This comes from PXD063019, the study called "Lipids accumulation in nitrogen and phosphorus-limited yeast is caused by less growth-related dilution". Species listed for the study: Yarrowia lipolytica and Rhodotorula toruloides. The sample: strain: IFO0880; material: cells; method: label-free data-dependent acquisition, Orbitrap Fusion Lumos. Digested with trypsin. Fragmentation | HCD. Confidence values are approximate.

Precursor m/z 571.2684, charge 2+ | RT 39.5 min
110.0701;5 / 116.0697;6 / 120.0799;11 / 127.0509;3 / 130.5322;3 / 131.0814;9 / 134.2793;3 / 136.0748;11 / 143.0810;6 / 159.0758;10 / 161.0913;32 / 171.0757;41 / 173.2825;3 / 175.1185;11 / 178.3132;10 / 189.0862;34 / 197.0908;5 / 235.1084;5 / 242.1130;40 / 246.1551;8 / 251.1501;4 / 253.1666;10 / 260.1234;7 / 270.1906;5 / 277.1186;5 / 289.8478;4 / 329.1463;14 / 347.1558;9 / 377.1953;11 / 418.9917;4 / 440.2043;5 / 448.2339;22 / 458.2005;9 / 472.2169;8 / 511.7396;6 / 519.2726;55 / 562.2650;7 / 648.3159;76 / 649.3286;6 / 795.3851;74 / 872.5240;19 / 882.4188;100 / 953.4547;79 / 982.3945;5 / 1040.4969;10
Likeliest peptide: TSASFEAAMAR
Posterior probability: 0.99
Mods: none | Calculated monoisotopic mass: 1140.5234 Da | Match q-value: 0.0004 | Measured neutral mass: 1140.522 Da
Fragment ions: y1 at 175.1185, y2 at 246.1551, y3 at 377.1953, y4 at 448.2339, y5 at 519.2726, y6 at 648.3159, y7 at 795.3851, y8 at 882.4188, y9 at 953.4547, y10 at 1040.4969, b2 at 189.0862, b3 at 260.1234, b4 at 347.1558, y10-H2O²⁺ at 511.7396, b2-H2O at 171.0757, b3-H2O at 242.1130, b4-H2O at 329.1463, a2 at 161.0913, parent-H2O²⁺ at 562.2650, int SA-CO at 131.0814, int AA at 143.0810, int SA at 159.0758, int SF at 235.1084, int FE at 277.1186, imm. F at 120.0799